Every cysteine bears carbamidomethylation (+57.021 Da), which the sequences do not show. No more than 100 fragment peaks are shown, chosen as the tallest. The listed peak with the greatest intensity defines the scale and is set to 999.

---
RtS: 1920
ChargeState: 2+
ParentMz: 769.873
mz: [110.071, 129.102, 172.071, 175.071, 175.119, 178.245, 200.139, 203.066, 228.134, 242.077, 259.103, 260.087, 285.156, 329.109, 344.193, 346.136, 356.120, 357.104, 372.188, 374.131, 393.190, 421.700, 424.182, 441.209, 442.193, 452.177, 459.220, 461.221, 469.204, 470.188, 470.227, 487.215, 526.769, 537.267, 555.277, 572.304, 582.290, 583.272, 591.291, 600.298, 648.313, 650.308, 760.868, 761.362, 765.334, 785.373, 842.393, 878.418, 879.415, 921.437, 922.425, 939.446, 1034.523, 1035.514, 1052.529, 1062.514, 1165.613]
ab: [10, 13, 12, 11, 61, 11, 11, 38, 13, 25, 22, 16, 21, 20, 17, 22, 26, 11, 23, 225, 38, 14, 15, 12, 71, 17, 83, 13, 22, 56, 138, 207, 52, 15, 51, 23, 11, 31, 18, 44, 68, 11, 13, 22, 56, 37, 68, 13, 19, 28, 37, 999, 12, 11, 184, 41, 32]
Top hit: DSGNILPGHGGMLDR
Assignment confidence: 99%
Other contenders: none
Modified residues: none
Molecular formula: C63H103N21O22S
Calculated mass: 1537.7307 Da
Matched intensity: 88%
Cleavages seen: 10 of 14
Order taken from the database: D1-S2, G11-D14
Fragment annotation: {"175.119": "y1", "591.291": "y5", "648.313": "y6", "785.373": "y7", "393.190": "y7²⁺", "842.393": "y8", "421.700": "y8²⁺", "939.446": "y9", "470.227": "y9²⁺", "1052.529": "y10", "526.769": "y10²⁺", "1165.613": "y11", "203.066": "b2", "260.087": "b3", "374.131": "b4", "487.215": "b5", "600.298": "b6", "921.437": "y9-H2O", "922.425": "y9-NH3", "461.221": "y9-H2O²⁺", "1034.523": "y10-H2O", "242.077": "b3-H2O", "356.120": "b4-H2O", "357.104": "b4-NH3", "469.204": "b5-H2O", "470.188": "b5-NH3", "582.290": "b6-H2O", "583.272": "b6-NH3", "175.071": "a2", "346.136": "a4", "459.220": "a5", "572.304": "a6", "760.868": "p-H2O²⁺", "761.362": "p-NH3²⁺", "172.071": "GN internal", "200.139": "NI-CO internal", "228.134": "NI internal", "259.103": "SGN internal", "285.156": "GNI internal", "372.188": "SGNI internal", "110.071": "immonium H"}

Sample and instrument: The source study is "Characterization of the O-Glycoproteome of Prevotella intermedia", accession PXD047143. This sample is of Prevotella intermedia ATCC 25611 = DSM 20706 origin. The sample: strain: ATCC 25611. Digestion was done with trypsin. Spectra were acquired on Orbitrap Fusion Lumos.